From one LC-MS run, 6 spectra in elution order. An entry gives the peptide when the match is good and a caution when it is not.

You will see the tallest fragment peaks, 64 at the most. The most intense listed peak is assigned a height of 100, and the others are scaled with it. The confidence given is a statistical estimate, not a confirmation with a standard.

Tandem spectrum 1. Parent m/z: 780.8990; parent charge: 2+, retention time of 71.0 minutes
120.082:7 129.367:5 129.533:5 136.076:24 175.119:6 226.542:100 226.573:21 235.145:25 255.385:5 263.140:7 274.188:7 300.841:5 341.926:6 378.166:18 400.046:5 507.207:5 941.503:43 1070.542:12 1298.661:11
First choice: YVDLEPNVIDEVR (99%)
Mods: none
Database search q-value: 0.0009
Assigned peaks: 175.119: y1+ | 274.188: y2+ | 941.503: y8+ | 1070.542: y9+ | 1298.661: y11+ | 263.140: b2+ | 378.166: b3+ | 235.145: a2+ | 136.076: Y immonium

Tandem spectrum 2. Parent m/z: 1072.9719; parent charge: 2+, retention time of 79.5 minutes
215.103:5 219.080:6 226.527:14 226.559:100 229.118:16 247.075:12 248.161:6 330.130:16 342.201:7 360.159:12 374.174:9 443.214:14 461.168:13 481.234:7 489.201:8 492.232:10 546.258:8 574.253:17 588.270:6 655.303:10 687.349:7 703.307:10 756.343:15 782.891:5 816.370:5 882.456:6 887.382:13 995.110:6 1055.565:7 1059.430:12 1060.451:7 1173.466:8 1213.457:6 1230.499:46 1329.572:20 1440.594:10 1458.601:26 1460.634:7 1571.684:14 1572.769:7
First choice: IDVDMLEVGNGN(+0.98)MTYDETK (95%)
Mods: deamidation on N12
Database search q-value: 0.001
Source protein: Alpha-galactosidase (FOMPIDRAFT_88957, S8EGN5)
Residues: 221-239
Assigned peaks: 248.161: y2+ | 492.232: y4+ | 655.303: y5+ | 756.343: y6+ | 887.382: y7+ | 1059.430: y9+ | 1173.466: y10+ | 1230.499: y11+ | 1329.572: y12+ | 1458.601: y13+ | 1571.684: y14+ | 229.118: b2+ | 443.214: b4+ | 574.253: b5+ | 687.349: b6+ | 816.370: b7+ | 1213.457: y11-NH3+ | 1440.594: y13-H2O+ | 546.258: a5+ | 215.103: internal DV | 219.080: internal DM-CO | 247.075: internal DM | 330.130: internal DVD | 342.201: internal LEV | 360.159: internal DML | 374.174: internal MLE | 461.168: internal DVDM | 489.201: internal DMLE

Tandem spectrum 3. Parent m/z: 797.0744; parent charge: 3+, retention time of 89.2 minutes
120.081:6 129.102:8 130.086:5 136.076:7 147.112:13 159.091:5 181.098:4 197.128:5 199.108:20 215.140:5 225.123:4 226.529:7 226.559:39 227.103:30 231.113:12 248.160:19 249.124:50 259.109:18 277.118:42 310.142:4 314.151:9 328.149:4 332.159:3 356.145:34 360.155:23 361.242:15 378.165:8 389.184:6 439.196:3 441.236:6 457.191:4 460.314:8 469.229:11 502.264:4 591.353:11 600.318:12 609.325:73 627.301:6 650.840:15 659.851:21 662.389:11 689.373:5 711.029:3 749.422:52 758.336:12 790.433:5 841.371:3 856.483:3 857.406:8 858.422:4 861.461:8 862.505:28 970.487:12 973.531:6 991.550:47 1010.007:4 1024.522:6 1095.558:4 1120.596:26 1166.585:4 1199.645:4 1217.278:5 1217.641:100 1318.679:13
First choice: YRSETREFTPEEISAMVLTK selected as M+2 (99%)
Mods: none
Assigned peaks: 147.112: y1+ | 248.160: y2+ | 361.242: y3+ | 460.314: y4+ | 591.353: y5+ | 662.389: y6+ | 749.422: y7+ | 862.505: y8+ | 991.550: y9+ | 1120.596: y10+ | 1217.641: y11+ | 609.325: y11++ | 1318.679: y12+ | 659.851: y12++ | 129.102: y1-H2O+ | 130.086: y1-NH3+ | 973.531: y9-H2O+ | 1199.645: y11-H2O+ | 600.318: y11-H2O++ | 650.840: y12-H2O++ | 310.142: b5-H2O++ | 181.098: internal TP-H2O | 197.128: internal LT-H2O | 199.108: internal TP | 215.140: internal LT | 227.103: internal PE | 231.113: internal FT-H2O | 249.124: internal FT | 259.109: internal EF-H2O | 277.118: internal EF | 328.149: internal TPE | 356.145: internal PEE | 360.155: internal EFT-H2O | 378.165: internal EFT | 389.184: internal SAMV | 457.191: internal TPEE | 469.229: internal PEEI | 627.301: internal PEEISA | 120.081: F immonium | 136.076: Y immonium

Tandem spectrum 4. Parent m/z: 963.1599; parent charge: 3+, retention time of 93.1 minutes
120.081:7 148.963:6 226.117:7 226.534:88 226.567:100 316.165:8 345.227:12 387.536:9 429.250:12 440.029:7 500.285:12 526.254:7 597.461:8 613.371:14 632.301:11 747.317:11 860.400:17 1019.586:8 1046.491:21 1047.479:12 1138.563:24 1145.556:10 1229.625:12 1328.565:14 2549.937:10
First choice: APFLALPQGDKIQAEYVWIDGDDGLR (90%)
Mods: none
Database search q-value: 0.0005
Source protein: Glutamine synthetase (FOMPIDRAFT_1022323, S8G067)
Residues: 9-34
Assigned peaks: 345.227: y3+ | 632.301: y6+ | 747.317: y7+ | 860.400: y8+ | 1046.491: y9+ | 1145.556: y10+ | 316.165: b3+ | 429.250: b4+ | 500.285: b5+ | 613.371: b6+ | 120.081: F immonium

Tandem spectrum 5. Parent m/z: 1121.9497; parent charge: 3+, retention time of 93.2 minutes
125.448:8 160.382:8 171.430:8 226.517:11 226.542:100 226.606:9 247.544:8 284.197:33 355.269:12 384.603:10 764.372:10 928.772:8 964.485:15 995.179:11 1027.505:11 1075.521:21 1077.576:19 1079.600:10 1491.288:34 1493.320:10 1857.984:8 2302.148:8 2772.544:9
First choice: IGIVPQGGNTGLVGGSVPVKDELVLSLGSMNSVR(+14.02) (35%)
Assigned peaks: 764.372: y7+ | 964.485: y9+ | 1077.576: y10+ | 1491.288: y30++ | 284.197: b3+

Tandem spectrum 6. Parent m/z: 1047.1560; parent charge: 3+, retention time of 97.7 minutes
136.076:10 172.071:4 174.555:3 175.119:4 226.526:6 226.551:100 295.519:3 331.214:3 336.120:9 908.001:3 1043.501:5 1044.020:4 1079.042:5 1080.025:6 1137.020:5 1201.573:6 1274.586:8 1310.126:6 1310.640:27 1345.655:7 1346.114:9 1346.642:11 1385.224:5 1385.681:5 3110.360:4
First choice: DGYIAAFEDAGGVVLANAC(+57.02)GPC(+57.02)IGQWDRR selected as M+1 (90%)
Mods: carbamidomethylation on C19 and carbamidomethylation on C22
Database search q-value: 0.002
Source protein: Aconitate hydratase, mitochondrial (FOMPIDRAFT_1051810, S8FI30)
Residues: 412-440
Assigned peaks: 175.119: y1+ | 331.214: y2+ | 1043.501: y19++ | 1079.042: y20++ | 1274.586: y23++ | 1310.126: y24++ | 1345.655: y25++ | 336.120: b3+ | 136.076: Y immonium

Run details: Biological source: Fomitopsis pinicola. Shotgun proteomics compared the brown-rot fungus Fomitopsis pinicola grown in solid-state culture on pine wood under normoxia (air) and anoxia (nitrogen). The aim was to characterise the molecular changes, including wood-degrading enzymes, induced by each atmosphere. The enzyme used for digestion was trypsin. These spectra were measured on Orbitrap Exploris 480.